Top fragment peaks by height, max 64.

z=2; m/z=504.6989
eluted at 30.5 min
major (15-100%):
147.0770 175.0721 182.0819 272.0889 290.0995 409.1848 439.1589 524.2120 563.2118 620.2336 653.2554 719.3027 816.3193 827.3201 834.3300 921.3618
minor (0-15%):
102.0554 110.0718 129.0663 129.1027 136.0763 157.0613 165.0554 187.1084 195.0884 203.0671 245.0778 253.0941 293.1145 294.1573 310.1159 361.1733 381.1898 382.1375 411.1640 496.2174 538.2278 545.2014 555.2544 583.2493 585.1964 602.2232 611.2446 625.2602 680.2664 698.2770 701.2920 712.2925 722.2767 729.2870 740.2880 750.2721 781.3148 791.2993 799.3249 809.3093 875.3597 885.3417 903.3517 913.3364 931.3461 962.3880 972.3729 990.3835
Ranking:
1. SSDVGHDEY	99%
Modifications: none; Molecular formula: C41H57N11O19; Monoisotopic mass: 1007.3832 Da; Backbone bonds with an ion: 8 of 8; Protein's organism: Homo sapiens; Neutral mass: 1007.383 Da
Peaks accounted for: 102.0554: imm(E), 110.0718: imm(H), 136.0763: imm(Y), 147.0770: a2, 157.0613: b2-H2O, 175.0721: b2, 182.0819: y1, 195.0884: internal-GH, 203.0671: internal-SD, 245.0778: internal-DE, 253.0941: internal-HD, 272.0889: b3-H2O, 290.0995: b3, 293.1145: y2-H2O, 294.1573: internal-VGH, 310.1159: internal-GHD, 382.1375: internal-HDE, 409.1848: internal-DVGH, 439.1589: internal-GHDE, 545.2014: y4-H2O, 555.2544: a6, 563.2118: y4, 583.2493: b6, 602.2232: y5-H2O, 620.2336: y5, 680.2664: b7-H2O, 698.2770: b7, 701.2920: y6-H2O, 719.3027: y6, 799.3249: a8, 809.3093: b8-H2O, 816.3193: y7-H2O, 827.3201: b8, 834.3300: y7, 903.3517: y8-H2O, 921.3618: y8

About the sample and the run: The material is from Homo sapiens. Sample details: strain: HCT116; material: colon cancer cells. Digestion enzyme: none used. Analysis was carried out on Orbitrap Fusion Lumos.